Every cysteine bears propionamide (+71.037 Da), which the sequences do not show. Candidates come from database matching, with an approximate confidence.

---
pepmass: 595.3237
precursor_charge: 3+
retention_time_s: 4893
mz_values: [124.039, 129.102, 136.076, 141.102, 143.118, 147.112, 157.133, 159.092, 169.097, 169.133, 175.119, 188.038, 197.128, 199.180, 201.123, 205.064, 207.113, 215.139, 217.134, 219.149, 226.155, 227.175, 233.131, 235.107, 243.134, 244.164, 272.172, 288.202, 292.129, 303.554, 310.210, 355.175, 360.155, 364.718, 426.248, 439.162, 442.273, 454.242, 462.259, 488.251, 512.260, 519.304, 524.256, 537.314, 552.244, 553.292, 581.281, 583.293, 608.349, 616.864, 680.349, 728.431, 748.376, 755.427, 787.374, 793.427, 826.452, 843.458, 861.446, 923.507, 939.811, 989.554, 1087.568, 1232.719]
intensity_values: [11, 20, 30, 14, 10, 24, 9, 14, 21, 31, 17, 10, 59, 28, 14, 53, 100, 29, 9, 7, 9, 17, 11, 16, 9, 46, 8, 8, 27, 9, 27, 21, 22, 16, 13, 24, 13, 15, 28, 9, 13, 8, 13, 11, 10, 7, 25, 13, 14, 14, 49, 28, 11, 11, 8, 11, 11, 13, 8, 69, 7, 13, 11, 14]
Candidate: SFGM(ox)IPVLPAFAGHVPK 0.99
Formula: C85H130N20O20S | Calculated mass: 1782.9491 Da | Precursor error: +0.1 ppm | Explained intensity: 44% | Bond coverage: 12 of 16 | Protein's organism: Bos taurus | Order taken from the database: S1-F2, P6-V7, G13-V15
Marked peaks:
* 207.113 = a2
* 923.507 = y9
* 244.164 = y2
* 462.259 = y9(2+)
* 310.210 = int IPV
* 292.129 = b3
* 581.281 = int PAFAGH
* 147.112 = y1
* 439.162 = b4
* 129.102 = y1-18
* 235.107 = b2
* 608.349 = y6
* 1232.719 = y12
* 616.864 = y12(2+)
* 524.256 = a5
* 843.458 = b8-18
* 755.427 = y7
* 748.376 = b7
* 537.314 = y5
* 826.452 = y8
* 552.244 = b5
* 488.251 = b5-64
* 226.155 = y2-18
* 861.446 = b8

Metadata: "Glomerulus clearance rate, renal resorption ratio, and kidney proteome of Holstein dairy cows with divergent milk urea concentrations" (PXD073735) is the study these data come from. This one is from Bos taurus. Experimental condition: strain: German Holstein; material: kidney cortex and medulla; medium: total mixed ration, 15% crude protein. Proteins were digested with trypsin. The spectra were recorded on Q Exactive HF.